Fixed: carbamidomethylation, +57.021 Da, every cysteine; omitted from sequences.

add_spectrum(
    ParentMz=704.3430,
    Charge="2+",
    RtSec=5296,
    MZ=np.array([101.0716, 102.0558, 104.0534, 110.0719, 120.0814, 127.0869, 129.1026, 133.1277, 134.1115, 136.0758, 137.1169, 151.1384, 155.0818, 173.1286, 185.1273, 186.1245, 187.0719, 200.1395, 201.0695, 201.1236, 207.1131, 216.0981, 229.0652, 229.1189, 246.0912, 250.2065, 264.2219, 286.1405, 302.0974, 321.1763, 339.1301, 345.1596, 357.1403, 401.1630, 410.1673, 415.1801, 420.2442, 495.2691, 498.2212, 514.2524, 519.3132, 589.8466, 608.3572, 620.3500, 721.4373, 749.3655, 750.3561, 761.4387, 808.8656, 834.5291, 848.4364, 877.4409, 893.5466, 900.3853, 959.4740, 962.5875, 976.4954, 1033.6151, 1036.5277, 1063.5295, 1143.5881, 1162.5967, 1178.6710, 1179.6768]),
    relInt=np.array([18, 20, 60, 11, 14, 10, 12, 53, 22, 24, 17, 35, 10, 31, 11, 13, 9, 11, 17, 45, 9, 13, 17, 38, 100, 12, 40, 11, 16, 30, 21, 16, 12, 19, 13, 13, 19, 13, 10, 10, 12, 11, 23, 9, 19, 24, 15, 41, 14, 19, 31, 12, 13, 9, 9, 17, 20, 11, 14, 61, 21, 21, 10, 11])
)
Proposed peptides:
  MNVSQVDDVVSSK	high, 99%
Chemical formula: C57H98N16O23S
Monoisotopic mass: 1406.6711 Da
Mass error: +0.2 ppm
Explained intensity: 34%
Protein match: Protein ELYS (AHCTF1, Q8WYP5)
Position in protein: 1726-1738
Taxon: Homo sapiens
Measured neutral mass: 1406.671 Da
Explained peaks:
246.0912: b(2)
1063.5295: y(10)
104.0534: M immonium
848.4364: y(8)
321.1763: y(3)
749.3655: y(7)
1162.5967: y(11)
976.4954: y(9)
420.2442: y(4)
101.0716: Q immonium
229.0652: b(2)-NH3
345.1596: b(3)
519.3132: y(5)
129.1026: y(1)-H2O
959.4740: y(9)-NH3

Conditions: The specimen is from Homo sapiens. Sample details: material: cultured cells; method: SILAC triplex (light, medium, heavy), Q Exactive HCD DDA; mixed cell types: embryonic stem cells, embryonic stem cell-derived MSC, bone marrow-derived MSC; extract: nuclear protein fraction; fraction: 1. Fragment ions were generated by HCD.